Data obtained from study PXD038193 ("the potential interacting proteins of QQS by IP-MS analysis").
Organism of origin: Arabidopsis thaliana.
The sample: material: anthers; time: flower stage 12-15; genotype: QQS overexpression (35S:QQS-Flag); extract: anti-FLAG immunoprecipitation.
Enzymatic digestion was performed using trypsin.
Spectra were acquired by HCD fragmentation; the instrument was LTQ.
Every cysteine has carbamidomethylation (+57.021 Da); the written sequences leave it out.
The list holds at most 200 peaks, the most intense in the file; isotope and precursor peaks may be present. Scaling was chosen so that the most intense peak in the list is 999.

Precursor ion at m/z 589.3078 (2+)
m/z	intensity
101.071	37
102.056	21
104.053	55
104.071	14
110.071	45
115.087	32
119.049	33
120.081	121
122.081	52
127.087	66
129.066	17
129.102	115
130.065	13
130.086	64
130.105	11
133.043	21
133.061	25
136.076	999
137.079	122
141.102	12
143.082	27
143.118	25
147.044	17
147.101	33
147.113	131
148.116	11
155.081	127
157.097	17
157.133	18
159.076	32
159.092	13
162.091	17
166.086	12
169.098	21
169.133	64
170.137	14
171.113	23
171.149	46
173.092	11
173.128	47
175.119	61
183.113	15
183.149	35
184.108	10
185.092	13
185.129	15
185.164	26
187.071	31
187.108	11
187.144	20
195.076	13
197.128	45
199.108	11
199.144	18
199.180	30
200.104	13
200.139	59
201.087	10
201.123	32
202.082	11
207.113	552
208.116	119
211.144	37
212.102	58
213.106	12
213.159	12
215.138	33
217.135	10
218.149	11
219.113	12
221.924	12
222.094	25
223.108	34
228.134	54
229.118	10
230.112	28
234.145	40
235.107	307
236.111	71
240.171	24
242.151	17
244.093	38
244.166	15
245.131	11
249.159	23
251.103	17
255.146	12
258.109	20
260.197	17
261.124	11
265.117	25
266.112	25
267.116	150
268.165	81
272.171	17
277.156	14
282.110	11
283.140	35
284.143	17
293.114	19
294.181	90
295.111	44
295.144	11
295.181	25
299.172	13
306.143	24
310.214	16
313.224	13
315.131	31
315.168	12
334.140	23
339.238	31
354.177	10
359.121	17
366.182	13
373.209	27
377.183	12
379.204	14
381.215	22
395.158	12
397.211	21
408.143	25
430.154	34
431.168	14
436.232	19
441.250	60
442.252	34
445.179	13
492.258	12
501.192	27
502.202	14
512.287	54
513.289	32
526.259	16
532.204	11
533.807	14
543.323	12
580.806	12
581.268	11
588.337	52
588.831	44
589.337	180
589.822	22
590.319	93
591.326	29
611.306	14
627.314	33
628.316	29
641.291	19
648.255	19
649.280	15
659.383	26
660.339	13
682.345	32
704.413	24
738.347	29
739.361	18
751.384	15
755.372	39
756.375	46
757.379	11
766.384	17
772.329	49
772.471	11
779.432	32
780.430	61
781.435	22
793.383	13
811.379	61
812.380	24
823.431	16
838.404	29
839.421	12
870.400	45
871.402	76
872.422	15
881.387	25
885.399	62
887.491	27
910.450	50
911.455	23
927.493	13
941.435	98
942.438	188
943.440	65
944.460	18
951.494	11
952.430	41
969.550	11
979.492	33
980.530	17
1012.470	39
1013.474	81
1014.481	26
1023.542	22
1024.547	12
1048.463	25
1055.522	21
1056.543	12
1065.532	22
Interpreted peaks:
  147.113 y1 +K
  234.145 y2 +S
  381.215 y3 +F
  611.306 y5 +TE
  682.345 y6 +A
  811.379 y7 +E
  910.450 y8 +V
  1023.542 y9 +L
  155.081 b2 +GP
  268.165 b3 +L
  944.460 b9
  129.102 y1-H2O
  130.086 y1-NH3
  793.383 y7-H2O
  127.087 a2
  240.171 a3
  102.056 Imm-E
  120.081 Imm-F
  130.105 y1-H2O isotope
  148.116 y1 isotope
  812.380 y7 isotope
  911.455 y8 isotope
  1024.547 y9 isotope
Suggested sequence: GPLVEATEFSK (prob. 0.99)
Modifications: none; Elemental formula: C53H84N12O18; Error: -1.4 ppm; Intensity explained: 13%; Backbone bonds with an ion: 8 of 10; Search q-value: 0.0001; Measured neutral mass: 1176.601 Da; Residues the ladder does not order: G1-P2, T7-E8
Likely co-fragmented peptide: YAADQDAFFK, charge 2, m/z 588.27; its peaks: b2 235.107, y2 294.181, b3 306.143, y3 441.250, y4 512.287, y5 627.314, y6 755.372, y7 870.400, y8 941.435, y9 1012.470